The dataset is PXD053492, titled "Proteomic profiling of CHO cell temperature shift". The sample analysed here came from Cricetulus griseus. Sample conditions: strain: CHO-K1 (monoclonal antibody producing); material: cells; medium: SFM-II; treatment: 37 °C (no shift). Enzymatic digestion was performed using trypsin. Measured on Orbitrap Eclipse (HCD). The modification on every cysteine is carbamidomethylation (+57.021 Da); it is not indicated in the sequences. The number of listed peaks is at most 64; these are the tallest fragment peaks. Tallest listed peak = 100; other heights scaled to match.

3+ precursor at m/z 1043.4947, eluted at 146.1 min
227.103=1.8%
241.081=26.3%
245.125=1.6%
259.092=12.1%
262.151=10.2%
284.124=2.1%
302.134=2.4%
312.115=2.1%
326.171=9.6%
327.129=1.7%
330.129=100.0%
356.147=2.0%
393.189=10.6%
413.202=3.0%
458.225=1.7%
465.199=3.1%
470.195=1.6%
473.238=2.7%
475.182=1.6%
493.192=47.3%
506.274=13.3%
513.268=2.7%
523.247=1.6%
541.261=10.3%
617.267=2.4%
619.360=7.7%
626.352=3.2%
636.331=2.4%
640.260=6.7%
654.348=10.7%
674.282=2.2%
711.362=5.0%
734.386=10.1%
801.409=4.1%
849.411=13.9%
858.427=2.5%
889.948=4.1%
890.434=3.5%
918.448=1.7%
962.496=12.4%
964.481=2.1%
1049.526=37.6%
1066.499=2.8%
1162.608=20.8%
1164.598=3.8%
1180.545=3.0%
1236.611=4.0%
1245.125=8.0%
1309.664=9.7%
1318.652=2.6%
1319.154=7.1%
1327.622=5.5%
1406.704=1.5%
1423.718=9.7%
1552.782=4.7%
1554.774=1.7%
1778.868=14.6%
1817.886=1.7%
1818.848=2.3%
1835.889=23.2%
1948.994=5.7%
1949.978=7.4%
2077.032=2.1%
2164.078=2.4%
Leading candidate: (ac)-SEAYFPVESGALGPEENFLSLDDILMSR
ID confidence: 99%
Chemical formula: C139H210N32O48S | Precursor error: -2.3 ppm | Share of listed intensity explained: 87% | Bonds covered: 21 of 27 | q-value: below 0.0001 | Protein: DNA replication complex GINS protein PSF3 (Gins3, G3I2X6) | Residues: 2-29 | Taxon: Cricetulus griseus | Neutral mass: 3127.462 Da
Identified fragments: 227.103 PE internal; 241.081 b2-H2O; 245.125 y2-NH3; 259.092 b2; 262.151 y2; 284.124 GPE internal; 302.134 a3; 312.115 b3-H2O; 326.171 PVE internal; 330.129 b3; 356.147 PEE internal; 393.189 y3; 413.202 PVES internal; 465.199 a4; 473.238 y8-NH3++; 475.182 b4-H2O; 493.192 b4; 506.274 y4; 541.261 PVESGA internal; 619.360 y5; 640.260 b5; 734.386 y6; 849.411 y7; 889.948 y15++; 918.448 y16++; 962.496 y8; 1049.526 y9; 1162.608 y10; 1236.611 y23-NH3++; 1245.125 y23++; 1309.664 y11; 1318.652 y24++; 1319.154 y24++ isotope; 1406.704 y12-NH3; 1423.718 y12; 1552.782 y13; 1778.868 y15; 1817.886 y16-H2O; 1818.848 y16-NH3; 1835.889 y16; 1948.994 y17; 2077.032 y19; 2164.078 y20